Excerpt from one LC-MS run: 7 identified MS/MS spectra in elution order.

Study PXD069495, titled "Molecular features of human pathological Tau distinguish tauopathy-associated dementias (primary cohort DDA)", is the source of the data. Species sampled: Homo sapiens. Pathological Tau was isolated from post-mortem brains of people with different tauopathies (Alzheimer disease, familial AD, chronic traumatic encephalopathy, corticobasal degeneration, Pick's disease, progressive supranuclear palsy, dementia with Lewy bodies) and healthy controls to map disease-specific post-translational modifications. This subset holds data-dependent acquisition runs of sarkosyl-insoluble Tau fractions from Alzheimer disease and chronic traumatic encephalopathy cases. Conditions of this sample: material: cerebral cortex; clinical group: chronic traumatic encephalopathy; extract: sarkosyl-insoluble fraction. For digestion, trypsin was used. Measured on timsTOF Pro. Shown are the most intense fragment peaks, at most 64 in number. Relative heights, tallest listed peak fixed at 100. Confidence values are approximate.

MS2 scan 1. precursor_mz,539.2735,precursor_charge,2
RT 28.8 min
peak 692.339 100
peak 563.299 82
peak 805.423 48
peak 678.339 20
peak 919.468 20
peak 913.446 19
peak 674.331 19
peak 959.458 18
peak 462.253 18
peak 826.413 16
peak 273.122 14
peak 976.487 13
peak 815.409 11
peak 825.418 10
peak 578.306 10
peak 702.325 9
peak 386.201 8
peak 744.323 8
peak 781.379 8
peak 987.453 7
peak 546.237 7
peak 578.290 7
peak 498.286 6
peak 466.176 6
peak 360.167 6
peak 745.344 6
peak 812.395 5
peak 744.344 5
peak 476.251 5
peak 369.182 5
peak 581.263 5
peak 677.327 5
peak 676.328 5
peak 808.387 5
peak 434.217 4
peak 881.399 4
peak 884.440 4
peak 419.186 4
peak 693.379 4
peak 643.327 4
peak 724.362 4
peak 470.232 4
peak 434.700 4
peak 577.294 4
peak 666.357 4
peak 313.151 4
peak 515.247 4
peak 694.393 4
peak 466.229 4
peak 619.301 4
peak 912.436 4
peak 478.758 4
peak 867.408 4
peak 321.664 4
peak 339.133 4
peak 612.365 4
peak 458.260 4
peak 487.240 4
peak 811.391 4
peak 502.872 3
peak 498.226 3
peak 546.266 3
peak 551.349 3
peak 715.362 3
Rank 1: TGNLETC(+71.04)LR
Confidence in the match: 0.99
Molecular formula: C43H76N14O16S
Monoisotopic mass: 1076.5284 Da
Neutral mass: 1076.532 Da
Fragment matches: 273.122 b3; 369.182 b4-NH3; 386.201 b4; 462.253 y3; 498.226 b5-NH3; 515.247 b5; 546.266 y4-NH3; 563.299 y4; 674.331 y5-H2O; 692.339 y5; 805.423 y6; 919.468 y7; 959.458 y8-NH3; 976.487 y8

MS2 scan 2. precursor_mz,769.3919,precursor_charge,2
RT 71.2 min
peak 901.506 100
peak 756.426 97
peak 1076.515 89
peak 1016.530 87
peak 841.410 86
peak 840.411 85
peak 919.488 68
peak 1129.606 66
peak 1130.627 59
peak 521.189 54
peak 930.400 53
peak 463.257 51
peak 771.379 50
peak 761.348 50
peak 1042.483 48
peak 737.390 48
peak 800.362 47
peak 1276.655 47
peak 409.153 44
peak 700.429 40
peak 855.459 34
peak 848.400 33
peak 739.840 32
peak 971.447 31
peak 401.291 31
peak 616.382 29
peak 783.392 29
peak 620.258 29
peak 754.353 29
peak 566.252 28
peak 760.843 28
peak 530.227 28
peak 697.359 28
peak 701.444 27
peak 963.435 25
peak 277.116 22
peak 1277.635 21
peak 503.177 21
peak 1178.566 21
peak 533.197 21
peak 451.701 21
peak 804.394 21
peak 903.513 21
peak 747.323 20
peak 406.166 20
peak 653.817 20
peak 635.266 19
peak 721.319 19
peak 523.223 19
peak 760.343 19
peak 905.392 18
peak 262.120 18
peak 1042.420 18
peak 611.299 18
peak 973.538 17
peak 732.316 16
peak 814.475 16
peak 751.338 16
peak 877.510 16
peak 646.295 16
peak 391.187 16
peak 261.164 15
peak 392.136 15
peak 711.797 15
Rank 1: NFM(+15.99)LDSNGELLIR
Confidence in the match: 0.99
Molecular formula: C66H108N18O22S
Monoisotopic mass: 1536.7606 Da
Neutral mass: 1536.769 Da
Fragment matches: 262.120 b2; 401.291 y3; 409.153 b3; 700.429 y6; 737.390 p-CH4SO++; 814.475 y7; 901.506 y8; 1016.530 y9; 1129.606 y10; 1276.655 y11
Probably co-isolated: ASSHSTDLMEAMAMGSVEASYK (3+), giving 840.411 y8; 930.400 b9; 971.447 y9; 1042.483 y10

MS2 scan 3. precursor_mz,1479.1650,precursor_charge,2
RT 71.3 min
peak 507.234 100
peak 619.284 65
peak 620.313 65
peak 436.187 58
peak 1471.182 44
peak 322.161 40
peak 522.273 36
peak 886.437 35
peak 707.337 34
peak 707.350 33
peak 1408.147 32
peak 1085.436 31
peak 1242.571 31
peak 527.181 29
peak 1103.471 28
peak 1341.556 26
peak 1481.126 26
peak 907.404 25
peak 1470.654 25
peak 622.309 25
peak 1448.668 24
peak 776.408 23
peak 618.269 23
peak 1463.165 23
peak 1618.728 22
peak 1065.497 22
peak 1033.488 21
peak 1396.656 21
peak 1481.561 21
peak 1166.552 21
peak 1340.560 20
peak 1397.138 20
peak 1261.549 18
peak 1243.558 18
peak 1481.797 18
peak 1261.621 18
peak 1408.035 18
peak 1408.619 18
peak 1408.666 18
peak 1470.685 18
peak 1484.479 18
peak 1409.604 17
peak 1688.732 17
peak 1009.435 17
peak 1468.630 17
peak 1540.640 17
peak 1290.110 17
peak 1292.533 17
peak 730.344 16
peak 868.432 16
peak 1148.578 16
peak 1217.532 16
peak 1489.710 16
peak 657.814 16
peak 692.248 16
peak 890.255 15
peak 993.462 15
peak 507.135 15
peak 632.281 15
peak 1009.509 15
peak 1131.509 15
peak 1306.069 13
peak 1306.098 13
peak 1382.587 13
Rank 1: AAFGQGSGPIM(+15.99)LDEVQC(+71.04)TGTEASLADC(+71.04)K
Confidence in the match: 0.90
Molecular formula: C122H197N33O46S3
Monoisotopic mass: 2956.3253 Da
Neutral mass: 2956.315 Da
Fragment matches: 436.187 y3; 619.284 b7; 620.313 y5; 707.337 y6; 868.432 b10-H2O; 886.437 b10; 907.404 y8; 1033.488 b11; 1065.497 y10; 1166.552 y11; 1243.558 b13-H2O; 1306.098 y24++; 1340.560 y12; 1341.556 y12 iso1; 1408.147 y26++; 1468.630 y13; 1470.654 p-NH3++; 1489.710 b15

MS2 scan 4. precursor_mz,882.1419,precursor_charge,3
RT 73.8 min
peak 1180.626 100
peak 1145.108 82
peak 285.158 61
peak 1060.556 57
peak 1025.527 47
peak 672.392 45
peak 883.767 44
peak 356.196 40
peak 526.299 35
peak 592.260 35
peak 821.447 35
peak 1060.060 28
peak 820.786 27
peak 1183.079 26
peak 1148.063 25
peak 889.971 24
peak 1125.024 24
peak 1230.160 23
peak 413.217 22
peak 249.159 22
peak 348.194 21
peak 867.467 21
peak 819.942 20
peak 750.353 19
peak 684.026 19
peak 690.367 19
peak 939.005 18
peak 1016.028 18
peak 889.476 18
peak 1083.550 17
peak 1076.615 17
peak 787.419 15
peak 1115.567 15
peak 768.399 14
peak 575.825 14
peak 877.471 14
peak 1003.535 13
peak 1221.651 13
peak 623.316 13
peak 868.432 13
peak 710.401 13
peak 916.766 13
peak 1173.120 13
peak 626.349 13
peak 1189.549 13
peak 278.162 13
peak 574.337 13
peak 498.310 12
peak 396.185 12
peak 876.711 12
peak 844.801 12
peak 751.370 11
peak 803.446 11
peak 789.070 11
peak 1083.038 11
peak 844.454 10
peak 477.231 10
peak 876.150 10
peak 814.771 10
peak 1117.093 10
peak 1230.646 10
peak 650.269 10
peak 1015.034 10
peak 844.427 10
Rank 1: NAVAGLNQVNNQGLTPLHLAC(+71.04)QLGK
Confidence in the match: 0.90
Molecular formula: C113H190N36O35S
Monoisotopic mass: 2643.3915 Da
Neutral mass: 2643.404 Da
Fragment matches: 285.158 b3; 356.196 b4; 396.185 b5-NH3; 413.217 b5; 526.299 b6; 575.825 y10++; 623.316 b7-NH3; 626.349 y11++; 690.367 y6; 751.370 b8-NH3; 768.399 b8; 787.419 y22+++; 803.446 y7; 867.467 b9; 876.150 p-H2O+++; 889.476 y16++; 889.971 y16++ iso1; 939.005 y17++; 1060.060 y19++; 1060.556 y19++ iso1; 1145.108 y21++; 1180.626 y22++; 1221.651 y23-NH3++; 1230.160 y23++

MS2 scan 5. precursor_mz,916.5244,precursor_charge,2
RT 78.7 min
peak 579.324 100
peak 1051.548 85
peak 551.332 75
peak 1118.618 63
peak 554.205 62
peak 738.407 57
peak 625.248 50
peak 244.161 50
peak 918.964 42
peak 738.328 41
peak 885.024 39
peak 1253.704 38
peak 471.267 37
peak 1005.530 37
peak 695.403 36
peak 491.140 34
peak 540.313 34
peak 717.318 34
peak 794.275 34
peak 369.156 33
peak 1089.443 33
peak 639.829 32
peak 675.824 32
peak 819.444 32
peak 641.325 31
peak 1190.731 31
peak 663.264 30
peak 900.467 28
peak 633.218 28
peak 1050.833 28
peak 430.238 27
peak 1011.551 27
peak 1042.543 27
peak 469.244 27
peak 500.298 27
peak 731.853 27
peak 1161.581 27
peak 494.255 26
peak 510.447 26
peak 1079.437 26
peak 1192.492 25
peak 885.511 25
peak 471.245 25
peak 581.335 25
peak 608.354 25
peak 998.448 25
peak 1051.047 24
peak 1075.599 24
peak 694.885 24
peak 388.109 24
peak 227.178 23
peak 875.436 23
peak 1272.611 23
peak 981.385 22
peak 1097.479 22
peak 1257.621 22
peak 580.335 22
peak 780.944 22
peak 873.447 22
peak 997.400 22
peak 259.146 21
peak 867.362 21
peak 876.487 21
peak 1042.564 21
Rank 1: SVAAIHPSLEIPM(+15.99)LIPK
Confidence in the match: 0.90
Molecular formula: C84H142N20O23S
Monoisotopic mass: 1831.0277 Da
Neutral mass: 1831.034 Da
Fragment matches: 244.161 y2; 494.255 b10-H2O++; 579.324 b6; 738.407 b14++; 876.487 b9; 1005.530 b10; 1118.618 b11; 1253.704 y11

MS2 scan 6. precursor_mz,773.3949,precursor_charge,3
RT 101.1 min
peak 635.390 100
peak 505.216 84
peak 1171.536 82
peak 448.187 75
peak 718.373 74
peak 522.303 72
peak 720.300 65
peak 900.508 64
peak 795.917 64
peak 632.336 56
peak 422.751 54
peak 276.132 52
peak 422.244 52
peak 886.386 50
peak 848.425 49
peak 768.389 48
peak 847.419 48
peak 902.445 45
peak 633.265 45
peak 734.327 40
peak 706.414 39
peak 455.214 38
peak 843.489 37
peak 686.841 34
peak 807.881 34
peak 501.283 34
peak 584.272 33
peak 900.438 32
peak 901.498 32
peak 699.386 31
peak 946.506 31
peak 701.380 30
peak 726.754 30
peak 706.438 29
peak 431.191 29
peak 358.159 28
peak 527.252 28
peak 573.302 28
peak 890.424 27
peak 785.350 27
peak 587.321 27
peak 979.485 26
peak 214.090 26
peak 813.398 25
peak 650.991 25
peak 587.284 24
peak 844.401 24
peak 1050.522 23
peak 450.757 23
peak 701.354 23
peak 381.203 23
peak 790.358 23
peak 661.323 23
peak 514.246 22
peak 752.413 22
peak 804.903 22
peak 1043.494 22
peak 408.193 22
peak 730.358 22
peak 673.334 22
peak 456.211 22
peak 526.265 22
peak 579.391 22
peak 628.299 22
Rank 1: FQTIDIEPDIEALLSQGPSC(+71.04)A
Confidence in the match: 0.90
Molecular formula: C101H160N24O36S
Monoisotopic mass: 2317.1148 Da
Neutral mass: 2317.163 Da
Fragment matches: 276.132 b2; 358.159 DIE internal; 448.187 y4; 455.214 DIEP internal; 505.216 y5; 587.284 b5-H2O; 633.265 y6; 701.354 b6-NH3; 718.373 b6; 720.300 y7; 847.419 b7; 848.425 b7 iso1

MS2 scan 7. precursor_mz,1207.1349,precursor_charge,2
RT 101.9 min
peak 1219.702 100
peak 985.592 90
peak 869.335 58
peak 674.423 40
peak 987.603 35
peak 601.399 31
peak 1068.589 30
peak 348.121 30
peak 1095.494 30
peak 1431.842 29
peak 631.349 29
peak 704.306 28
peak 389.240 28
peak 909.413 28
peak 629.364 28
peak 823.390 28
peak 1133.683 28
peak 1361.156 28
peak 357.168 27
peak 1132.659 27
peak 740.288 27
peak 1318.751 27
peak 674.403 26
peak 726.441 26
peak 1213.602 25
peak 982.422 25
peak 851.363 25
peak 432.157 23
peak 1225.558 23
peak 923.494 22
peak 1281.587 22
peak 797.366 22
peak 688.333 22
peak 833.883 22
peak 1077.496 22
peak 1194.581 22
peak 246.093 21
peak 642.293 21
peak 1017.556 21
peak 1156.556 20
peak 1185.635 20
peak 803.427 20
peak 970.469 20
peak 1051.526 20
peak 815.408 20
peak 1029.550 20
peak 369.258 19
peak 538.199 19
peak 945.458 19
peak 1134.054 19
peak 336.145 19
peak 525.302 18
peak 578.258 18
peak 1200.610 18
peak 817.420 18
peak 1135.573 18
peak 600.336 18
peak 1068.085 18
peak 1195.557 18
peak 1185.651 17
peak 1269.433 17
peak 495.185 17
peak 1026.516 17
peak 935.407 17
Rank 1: FMTDSTGEILVSFPLSSIVEIK
Confidence in the match: 0.99
Molecular formula: C110H177N23O35S
Monoisotopic mass: 2412.2498 Da
Neutral mass: 2412.255 Da
Fragment matches: 348.121 MTD internal; 389.240 y3; 495.185 b4; 601.399 y5; 740.288 b7; 869.335 b8; 982.422 b9; 985.592 y9; 1017.556 y19++; 1068.085 y20++; 1068.589 y20++ iso1; 1077.496 b10-H2O; 1095.494 b10; 1132.659 y10; 1194.581 b11; 1219.702 y11; 1281.587 b12; 1318.751 y12; 1431.842 y13